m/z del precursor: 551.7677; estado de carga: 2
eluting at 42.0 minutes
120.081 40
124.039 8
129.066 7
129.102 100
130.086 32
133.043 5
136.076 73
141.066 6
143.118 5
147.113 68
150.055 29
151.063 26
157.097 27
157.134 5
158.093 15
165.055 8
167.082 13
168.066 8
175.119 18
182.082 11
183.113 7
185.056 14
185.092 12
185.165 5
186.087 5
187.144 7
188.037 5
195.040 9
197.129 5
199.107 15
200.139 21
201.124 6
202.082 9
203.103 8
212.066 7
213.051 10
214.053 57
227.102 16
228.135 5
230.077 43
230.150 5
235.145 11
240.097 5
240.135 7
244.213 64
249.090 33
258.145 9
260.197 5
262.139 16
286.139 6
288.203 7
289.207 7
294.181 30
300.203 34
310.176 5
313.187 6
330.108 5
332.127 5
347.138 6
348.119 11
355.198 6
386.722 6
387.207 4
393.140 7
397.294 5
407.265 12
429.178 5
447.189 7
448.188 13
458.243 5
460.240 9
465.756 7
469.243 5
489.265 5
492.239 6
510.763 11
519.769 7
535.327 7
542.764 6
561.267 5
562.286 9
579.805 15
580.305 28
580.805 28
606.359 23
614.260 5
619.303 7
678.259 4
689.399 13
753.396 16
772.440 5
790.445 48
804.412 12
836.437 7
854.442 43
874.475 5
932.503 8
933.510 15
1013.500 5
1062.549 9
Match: TM(+15.99)TM(+15.99)AQLFK, near certain
Formula: C47H79N11O15S2; Calculated monoisotopic mass: 1101.5199 Da; Mass error: +0.9 ppm; Intensity explained: 37%; Cleavages seen: 7 of 8
Ions assigned: y1 147.11, y2 294.18, y3 407.27, y4 535.33, y5 606.36, y6 753.40, y7 854.44, b2 249.09, y1-H2O 129.10, y1-NH3 130.09, y6-CH4SO 689.40, y7-CH4SO 790.45, y7-H2O 836.44, y8-H2O++ 492.24, b2-CH4SO 185.09, b3-CH4SO 286.14, b3-H2O 332.13, b6-H2O 678.26, precursor-CH4SO++ 519.77, precursor-H2O++ 542.76, int. AQL 313.19, int. M(+15.99)AQ 347.14, int. TM(+15.99)AQ 448.19, imm(F) 120.08
Looks chimeric with: DNYVPEKSEVNIDK (3+), giving b2 230.08, y2 262.14, b3 393.14, y4 489.27, y7 804.41, y8 932.50

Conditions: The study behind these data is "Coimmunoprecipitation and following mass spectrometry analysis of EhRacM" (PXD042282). Organism of origin: Entamoeba histolytica HM-1:IMSS. Recorded for this sample: strain: HM-1:IMSS; material: trophozoites; genotype: HA-EhRacM overexpression; treatment: DSP crosslinking; medium: BIS medium; extract: anti-HA co-immunoprecipitation eluate. Enzymatic digestion was performed using trypsin. Spectrometer: Orbitrap Fusion Lumos.